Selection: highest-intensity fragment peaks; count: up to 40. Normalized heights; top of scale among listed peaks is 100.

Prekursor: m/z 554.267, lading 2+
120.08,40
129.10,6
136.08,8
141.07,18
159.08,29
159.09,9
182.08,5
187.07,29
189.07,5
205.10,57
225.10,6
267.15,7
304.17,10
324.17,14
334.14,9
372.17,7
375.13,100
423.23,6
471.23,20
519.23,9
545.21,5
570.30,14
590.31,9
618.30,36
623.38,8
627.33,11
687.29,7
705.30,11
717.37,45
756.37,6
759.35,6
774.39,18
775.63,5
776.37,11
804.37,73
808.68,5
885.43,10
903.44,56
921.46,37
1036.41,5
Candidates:
1. GEFFSHVVW | high, 99%
Modifications: none
Elemental formula: C55H70N12O13
Calculated mass: 1106.5185 Da
Matched intensity: 62%
Bond coverage: 6 of 8
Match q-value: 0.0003
Residues whose order the peaks leave open: G1-E2, S5-H6
Peak assignments: 205.10 -> y1, 304.17 -> y2, 627.33 -> y5, 774.39 -> y6, 921.46 -> y7, 187.07 -> b2, 334.14 -> b3, 705.30 -> b6, 804.37 -> b7, 903.44 -> b8, 687.29 -> b6-H2O, 885.43 -> b8-H2O, 159.08 -> a2, 776.37 -> a7, 225.10 -> internal SH, 324.17 -> internal SHV, 372.17 -> internal FSH, 423.23 -> internal SHVV, 471.23 -> internal FSHV, 519.23 -> internal FFSH, 120.08 -> imm F, 159.09 -> imm W

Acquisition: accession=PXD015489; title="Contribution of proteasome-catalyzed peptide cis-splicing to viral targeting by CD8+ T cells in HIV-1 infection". Taxon: Homo sapiens. Conditions of this sample: strain: C8166; material: T cell line cells; treatment: HIV-1 IIIB infection; extract: HLA class I-bound peptides (W6/32 immunoprecipitation). Note that the peptides were measured with no protease digestion. The data come from Orbitrap Fusion Lumos.